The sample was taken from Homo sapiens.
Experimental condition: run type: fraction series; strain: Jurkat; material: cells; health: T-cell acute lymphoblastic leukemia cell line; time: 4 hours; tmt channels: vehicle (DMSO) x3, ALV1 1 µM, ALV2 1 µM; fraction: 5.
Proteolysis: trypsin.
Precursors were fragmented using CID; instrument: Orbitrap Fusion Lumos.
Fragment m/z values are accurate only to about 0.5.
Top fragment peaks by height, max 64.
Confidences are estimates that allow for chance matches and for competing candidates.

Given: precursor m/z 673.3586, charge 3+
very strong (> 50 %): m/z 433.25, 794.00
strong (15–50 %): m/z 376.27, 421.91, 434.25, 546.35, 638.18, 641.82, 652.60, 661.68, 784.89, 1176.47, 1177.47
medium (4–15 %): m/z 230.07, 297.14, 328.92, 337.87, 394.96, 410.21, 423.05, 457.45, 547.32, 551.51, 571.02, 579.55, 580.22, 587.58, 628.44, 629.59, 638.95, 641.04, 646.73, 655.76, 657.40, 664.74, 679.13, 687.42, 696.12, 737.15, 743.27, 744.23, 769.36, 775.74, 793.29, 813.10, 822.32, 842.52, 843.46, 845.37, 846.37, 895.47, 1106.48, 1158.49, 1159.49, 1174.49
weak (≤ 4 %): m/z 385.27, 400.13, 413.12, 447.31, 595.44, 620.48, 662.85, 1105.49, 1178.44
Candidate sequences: {"SAAPSTLDSSSTAPAQLGK[TMT6plex]": "confident"}
Precursor error: +0.5 ppm
Explained intensity: 49%
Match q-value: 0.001
Protein match: Signal recognition particle receptor subunit beta (SRPRB, Q9Y5M8)
Position in protein: 209-227
Order taken from the database: S1-A3, P4-D8, S11-T12, P14-Q16
Peak assignments:
* 376.27 = y1
* 433.25 = y2
* 546.35 = y3
* 842.52 = y6
* 421.91 = y6(2+)
* 457.45 = y7(2+)
* 551.51 = y9(2+)
* 638.18 = y11(2+)
* 230.07 = b3
* 743.27 = b8
* 1105.49 = b12
* 1176.47 = b13
* 737.15 = b16(2+)
* 793.29 = b17(2+)
* 822.32 = b18(2+)
* 657.40 = y4-NH3
* 1158.49 = b13-H2O
* 628.44 = b14-H2O(2+) or b7
* 895.47 = y16(2+) or y7-H2O
* 434.25 = y2 isotope
* 547.32 = y3 isotope
* 1159.49 = b13-H2O isotope